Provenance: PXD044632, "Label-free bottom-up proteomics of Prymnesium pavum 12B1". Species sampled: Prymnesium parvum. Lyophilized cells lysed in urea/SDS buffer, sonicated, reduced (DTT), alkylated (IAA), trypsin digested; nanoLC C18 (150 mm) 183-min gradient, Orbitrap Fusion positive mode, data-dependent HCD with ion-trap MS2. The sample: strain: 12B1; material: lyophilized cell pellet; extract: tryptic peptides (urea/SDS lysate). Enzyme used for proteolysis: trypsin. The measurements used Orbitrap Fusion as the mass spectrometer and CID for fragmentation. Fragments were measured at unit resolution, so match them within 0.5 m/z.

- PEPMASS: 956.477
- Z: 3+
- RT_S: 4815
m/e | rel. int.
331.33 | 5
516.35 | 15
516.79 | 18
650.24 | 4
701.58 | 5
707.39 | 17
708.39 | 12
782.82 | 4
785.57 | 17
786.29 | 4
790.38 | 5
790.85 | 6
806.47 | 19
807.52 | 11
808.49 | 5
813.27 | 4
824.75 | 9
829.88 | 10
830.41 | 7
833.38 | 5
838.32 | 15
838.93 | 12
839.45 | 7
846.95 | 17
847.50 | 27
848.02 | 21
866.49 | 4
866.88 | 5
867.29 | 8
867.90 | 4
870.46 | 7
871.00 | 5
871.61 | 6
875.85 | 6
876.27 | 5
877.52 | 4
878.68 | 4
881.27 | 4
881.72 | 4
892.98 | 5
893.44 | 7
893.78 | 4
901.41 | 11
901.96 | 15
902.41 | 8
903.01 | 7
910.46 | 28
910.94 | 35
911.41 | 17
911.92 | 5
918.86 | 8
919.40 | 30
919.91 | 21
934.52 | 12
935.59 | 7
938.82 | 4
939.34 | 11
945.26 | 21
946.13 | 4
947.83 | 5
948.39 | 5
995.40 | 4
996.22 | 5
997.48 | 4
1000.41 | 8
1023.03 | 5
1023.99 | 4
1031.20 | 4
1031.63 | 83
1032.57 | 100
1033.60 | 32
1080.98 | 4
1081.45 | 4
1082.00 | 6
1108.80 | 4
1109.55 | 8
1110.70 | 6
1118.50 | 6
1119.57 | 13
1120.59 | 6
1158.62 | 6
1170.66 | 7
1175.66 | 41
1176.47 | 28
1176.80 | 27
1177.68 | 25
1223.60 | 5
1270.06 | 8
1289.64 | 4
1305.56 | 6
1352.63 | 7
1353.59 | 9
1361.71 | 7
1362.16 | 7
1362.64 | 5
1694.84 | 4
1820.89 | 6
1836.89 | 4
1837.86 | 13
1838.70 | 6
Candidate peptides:
1. TNNTVTHLNLNENNLGSPGAVSM[Oxidation]AAAIK (0.99)
PTMs: oxidation on M23
Molecular formula: C119H199N37O43S
Intensity explained: 30%
Cleavages seen: 11 of 27
From protein: Uncharacterized protein (AB1Y20_004064, A0AB34J6S8)
Location: 143-170
Measured neutral mass: 2866.409 Da
Order not shown by the fragments: T1-N9, N11-N14, S22-A25, A26-K28
What each peak is: y3 = 331.33 | y11²⁺ = 516.35 | y7 = 707.39 | b14²⁺ = 790.38 | y8 = 806.47 | y8 13C = 807.52 | b15-H2O²⁺ or b15-NH3²⁺ = 838.32 | b15²⁺ or y25³⁺ = 846.95 | y9 = 877.52 | b17²⁺ = 919.40 | y10 = 934.52 | y10 13C = 935.59 | b9 = 995.40 | b19²⁺ = 996.22 | y11 = 1031.63 | b21²⁺ = 1080.98 | b10 = 1108.80 | y12 = 1118.50 | y13-NH3 = 1158.62 | y13 = 1175.66 | y13 13C = 1176.47 | b17 = 1836.89